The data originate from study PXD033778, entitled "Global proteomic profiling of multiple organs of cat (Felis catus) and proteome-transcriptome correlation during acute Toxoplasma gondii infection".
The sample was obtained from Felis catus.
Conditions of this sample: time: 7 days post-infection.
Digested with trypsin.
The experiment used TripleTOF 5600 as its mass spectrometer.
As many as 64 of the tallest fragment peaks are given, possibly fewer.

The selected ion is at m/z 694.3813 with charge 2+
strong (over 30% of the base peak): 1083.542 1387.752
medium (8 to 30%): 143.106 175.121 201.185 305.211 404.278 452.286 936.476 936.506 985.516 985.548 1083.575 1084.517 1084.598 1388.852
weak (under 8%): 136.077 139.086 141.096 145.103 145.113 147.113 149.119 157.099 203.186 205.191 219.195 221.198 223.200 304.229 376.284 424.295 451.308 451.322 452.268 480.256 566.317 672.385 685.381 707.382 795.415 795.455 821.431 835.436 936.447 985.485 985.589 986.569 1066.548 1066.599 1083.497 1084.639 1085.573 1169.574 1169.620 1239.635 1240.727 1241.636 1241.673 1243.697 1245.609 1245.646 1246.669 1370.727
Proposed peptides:
1) [iTRAQ8plex]-FTQNLSAFR (prob. 90%)
Formula: C56[13C]7H98N17[15N]O17
Calculated mass: 1386.7563 Da
Matched intensity: 32%
Cleavages seen: 7 of 8
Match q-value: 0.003
Observed mass: 1386.748 Da
Order taken from the database: S6-A7
Annotation: y1 at 175.12, whole tag at 305.21, b1 at 452.29, y4 at 480.26, prec-18(2+) at 685.38, y6 at 707.38, b4 at 795.42, y7 at 835.44, y8 at 936.48, b7 at 1066.60, prec at 1387.75